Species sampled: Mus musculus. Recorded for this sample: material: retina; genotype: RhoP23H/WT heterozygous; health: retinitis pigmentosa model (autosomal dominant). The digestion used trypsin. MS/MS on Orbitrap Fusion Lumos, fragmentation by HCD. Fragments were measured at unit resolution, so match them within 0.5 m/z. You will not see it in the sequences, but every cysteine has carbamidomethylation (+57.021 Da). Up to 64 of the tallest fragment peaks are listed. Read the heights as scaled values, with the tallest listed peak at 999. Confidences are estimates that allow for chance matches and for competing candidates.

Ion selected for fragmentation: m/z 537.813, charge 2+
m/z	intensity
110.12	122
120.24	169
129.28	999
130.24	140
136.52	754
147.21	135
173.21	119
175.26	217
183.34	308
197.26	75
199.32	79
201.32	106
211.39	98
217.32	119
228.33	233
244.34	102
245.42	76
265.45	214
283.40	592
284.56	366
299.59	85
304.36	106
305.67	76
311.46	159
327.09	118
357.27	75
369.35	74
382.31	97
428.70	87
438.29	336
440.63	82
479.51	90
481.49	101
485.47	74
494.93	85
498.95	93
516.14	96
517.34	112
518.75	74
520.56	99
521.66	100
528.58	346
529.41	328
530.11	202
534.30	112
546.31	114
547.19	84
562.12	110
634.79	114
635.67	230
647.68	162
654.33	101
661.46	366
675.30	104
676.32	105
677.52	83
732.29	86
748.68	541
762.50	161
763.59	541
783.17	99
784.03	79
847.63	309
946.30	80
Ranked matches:
  KVVTLTEER, 99%
Molecular formula: C46H83N13O16 | Calculated mass: 1073.6081 Da | Explained intensity: 18% | Backbone bonds with an ion: 5 of 8 | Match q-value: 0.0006 | Source protein: Cytochrome c oxidase subunit 4 isoform 2, mitochondrial (Cox4i2, Q91W29) | Taxon: Mus musculus | Precursor neutral mass: 1073.611 Da | Residues whose order the peaks leave open: K1-V2, T4-L5, T6-E7
Peak assignments: y1 at 175.26; b2-NH3 at 211.39; b2 at 228.33; y2 at 304.36; y4-NH3 at 517.34; prec-H2O++ at 528.58; y4 at 534.30; y6 at 748.68; y7 at 847.63